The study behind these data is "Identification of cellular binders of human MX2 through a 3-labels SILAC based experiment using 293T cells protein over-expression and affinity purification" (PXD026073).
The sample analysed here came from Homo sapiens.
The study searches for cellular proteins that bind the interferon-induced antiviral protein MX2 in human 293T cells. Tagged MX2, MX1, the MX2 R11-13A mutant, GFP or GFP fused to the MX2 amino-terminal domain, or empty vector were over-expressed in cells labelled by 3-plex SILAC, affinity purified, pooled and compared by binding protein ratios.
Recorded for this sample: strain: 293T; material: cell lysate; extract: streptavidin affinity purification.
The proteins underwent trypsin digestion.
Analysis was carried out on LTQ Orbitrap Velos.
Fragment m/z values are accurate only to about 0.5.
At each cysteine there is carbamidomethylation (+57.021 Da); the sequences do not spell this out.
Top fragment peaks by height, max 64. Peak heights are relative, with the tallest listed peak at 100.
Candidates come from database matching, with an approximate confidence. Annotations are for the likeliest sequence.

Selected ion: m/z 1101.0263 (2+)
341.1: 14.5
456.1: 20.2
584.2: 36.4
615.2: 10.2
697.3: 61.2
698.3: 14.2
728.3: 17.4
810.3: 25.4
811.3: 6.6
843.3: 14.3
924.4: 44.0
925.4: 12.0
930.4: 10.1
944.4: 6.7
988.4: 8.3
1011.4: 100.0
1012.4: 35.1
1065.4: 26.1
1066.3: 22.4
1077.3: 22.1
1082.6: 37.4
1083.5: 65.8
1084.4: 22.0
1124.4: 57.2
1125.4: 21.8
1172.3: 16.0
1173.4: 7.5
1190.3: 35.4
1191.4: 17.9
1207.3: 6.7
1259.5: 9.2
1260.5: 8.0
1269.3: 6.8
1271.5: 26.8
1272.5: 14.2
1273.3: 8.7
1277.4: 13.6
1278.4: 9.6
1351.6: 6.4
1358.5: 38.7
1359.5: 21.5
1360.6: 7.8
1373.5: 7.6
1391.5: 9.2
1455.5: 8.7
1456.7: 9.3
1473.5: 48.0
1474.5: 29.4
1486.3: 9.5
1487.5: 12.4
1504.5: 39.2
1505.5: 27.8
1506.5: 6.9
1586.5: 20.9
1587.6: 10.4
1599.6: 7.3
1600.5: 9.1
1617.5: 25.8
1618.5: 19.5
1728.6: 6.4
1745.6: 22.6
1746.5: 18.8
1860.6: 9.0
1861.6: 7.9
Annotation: 341.1 [y2 +CR(+6.02)], 456.1 [y3 +D], 584.2 [y4 +Q], 697.3 [y5 +L], 810.3 [y6 +I], 924.4 [y7 +N], 1011.4 [y8 +S], 1124.4 [y9 +L], 1271.5 [y10 +F], 1358.5 [y11 +S], 1473.5 [y12 +D], 1586.5 [y13 +L], 1065.4 [y18++], 615.2 [b6], 728.3 [b7 +L], 843.3 [b8 +D], 930.4 [b9 +S], 1077.3 [b10 +F], 1190.3 [b11 +L], 1277.4 [b12 +S], 1391.5 [b13 +N], 1504.5 [b14 +I], 1617.5 [b15 +L], 1745.6 [b16 +Q], 1860.6 [b17 +D], 1455.5 [y12-H2O], 1172.3 [b11-H2O], 1259.5 [b12-H2O], 1373.5 [b13-H2O], 1487.5 [b14-NH3], 1599.6 [b15-H2O], 1600.5 [b15-NH3], 1728.6 [b16-NH3], 698.3 [y5 M+1], 811.3 [y6 M+1], 925.4 [y7 M+1], 1012.4 [y8 M+1], 1125.4 [y9 M+1], 1173.4 [b11-H2O M+1], 1191.4 [b11 M+1], 1260.5 [b12-H2O M+1], 1272.5 [y10 M+1], 1278.4 [b12 M+1], 1359.5 [y11 M+1], 1474.5 [y12 M+1], 1505.5 [b14 M+1], 1587.6 [y13 M+1], 1618.5 [b15 M+1], 1746.5 [b16 M+1], 1861.6 [b17 M+1]
Likeliest peptide: ADAEDLLDSFLSNILQDCR(+6.02)
Match confidence: 0.99
Modified residues: a heavy SILAC label on R19
Chemical formula: C86[13C]6H147N25O35S
Monoisotopic mass: 2200.0413 Da
Share of listed intensity explained: 83%
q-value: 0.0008
Protein: MMS19 nucleotide excision repair protein homolog (MMS19, Q96T76)
Taxon: Homo sapiens
Precursor neutral mass: 2200.038 Da
Residues the ladder does not order: D2-L6, C18-R19